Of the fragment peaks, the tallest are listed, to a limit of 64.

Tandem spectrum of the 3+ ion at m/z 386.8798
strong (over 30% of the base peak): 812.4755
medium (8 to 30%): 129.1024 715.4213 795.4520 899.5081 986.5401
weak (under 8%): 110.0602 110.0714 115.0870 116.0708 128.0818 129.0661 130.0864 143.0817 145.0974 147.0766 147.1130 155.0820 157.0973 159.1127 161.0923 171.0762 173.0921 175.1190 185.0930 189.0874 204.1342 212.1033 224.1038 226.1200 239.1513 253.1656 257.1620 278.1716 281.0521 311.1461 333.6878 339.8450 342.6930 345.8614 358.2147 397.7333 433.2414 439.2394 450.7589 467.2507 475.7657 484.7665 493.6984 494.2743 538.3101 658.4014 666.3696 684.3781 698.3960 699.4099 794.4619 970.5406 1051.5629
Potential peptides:
1. ATSSPGQRVQK, firm
Elemental formula: C47H83N17O17 | Calculated mass: 1157.6153 Da | Intensity explained: 74% | Backbone bonds with an ion: 6 of 10 | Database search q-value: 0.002 | From protein: Tumor necrosis factor receptor superfamily member 14 (TNFRSF14, Q92956) | Precursor neutral mass: 1157.618 Da | Stretches of unproven order: A1-T2, Q7-Q10
Labelled peaks:
y1-H2O 129.1024
y1-NH3 130.0864
a2 145.0974
y1 147.1130
b2-H2O 155.0820
int. SP-CO 157.0973
int. TS-CO 161.0923
int. TS-H2O 171.0762
b2 173.0921
int. SP 185.0930
int. TS 189.0874
y4-NH3++ 257.1620
y6++ 358.2147
int. PGQR 439.2394
y9-H2O++ 484.7665
int. PGQRV 538.3101
y5 658.4014
int. PGQRVQ 666.3696
y6-NH3 698.3960
y6 715.4213
y7-NH3 795.4520
y7 812.4755
y8 899.5081
y9 986.5401

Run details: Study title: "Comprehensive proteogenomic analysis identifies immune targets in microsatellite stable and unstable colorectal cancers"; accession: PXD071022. The sample material stems from Homo sapiens. Sample details: material: primary tumor tissue (colon); clinical group: colorectal adenocarcinoma; extract: HLA class I peptides (W6/32 immunoprecipitation). The peptides were analyzed without enzymatic digestion. The instrument used was Orbitrap Ascend.